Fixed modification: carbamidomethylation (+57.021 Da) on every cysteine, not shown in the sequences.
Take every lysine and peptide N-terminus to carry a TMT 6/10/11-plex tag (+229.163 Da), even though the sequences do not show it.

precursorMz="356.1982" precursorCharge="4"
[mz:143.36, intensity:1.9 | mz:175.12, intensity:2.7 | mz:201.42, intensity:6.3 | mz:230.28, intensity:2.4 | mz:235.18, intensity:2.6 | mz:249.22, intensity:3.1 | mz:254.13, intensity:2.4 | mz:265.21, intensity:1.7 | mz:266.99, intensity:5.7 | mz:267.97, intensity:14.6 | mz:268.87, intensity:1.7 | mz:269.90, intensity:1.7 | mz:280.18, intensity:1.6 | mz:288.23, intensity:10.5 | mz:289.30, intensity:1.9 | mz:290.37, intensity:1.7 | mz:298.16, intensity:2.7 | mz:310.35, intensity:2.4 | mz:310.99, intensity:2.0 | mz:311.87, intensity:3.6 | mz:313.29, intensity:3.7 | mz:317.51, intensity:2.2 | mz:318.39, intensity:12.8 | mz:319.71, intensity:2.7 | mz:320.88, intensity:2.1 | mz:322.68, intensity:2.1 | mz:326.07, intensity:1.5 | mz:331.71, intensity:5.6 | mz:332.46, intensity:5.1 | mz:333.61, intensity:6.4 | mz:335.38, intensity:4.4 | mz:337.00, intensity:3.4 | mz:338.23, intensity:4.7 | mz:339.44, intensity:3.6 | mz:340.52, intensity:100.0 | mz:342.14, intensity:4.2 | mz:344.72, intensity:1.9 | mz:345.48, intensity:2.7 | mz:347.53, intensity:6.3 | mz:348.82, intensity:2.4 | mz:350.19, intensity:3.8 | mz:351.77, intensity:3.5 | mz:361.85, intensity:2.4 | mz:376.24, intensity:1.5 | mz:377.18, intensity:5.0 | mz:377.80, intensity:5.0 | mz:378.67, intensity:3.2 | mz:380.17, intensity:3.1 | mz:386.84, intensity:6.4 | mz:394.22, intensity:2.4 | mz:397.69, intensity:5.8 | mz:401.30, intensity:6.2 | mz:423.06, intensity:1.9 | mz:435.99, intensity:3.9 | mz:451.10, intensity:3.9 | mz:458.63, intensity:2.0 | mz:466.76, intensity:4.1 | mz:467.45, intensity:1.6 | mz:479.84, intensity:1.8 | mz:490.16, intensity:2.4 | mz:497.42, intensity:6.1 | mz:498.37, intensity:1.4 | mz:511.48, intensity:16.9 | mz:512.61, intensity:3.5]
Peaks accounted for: y1 175.12; y2 288.23; y5^2 318.39; b1 377.18; y3 401.30; b6^2 511.48
Putative peptide: M(+15.99)LCHPHIIR
Conf.: 99%
Monoisotopic mass: 1420.7634 Da; Precursor mass error: +0.2 ppm; Bonds covered: 5 of 8; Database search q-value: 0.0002

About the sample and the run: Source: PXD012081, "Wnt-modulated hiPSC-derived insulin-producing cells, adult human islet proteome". The sample material stems from Homo sapiens. Sample details: run type: fraction series; material: hiPSC-derived pancreatic endocrine cells and adult pancreatic islets (mixed in TMT pool); extract: basic pH reversed-phase peptide fraction. Digestion protease: trypsin. Instrument and fragmentation method: Orbitrap Fusion, CID. Fragment masses are of low resolution, good to about 0.5 m/z.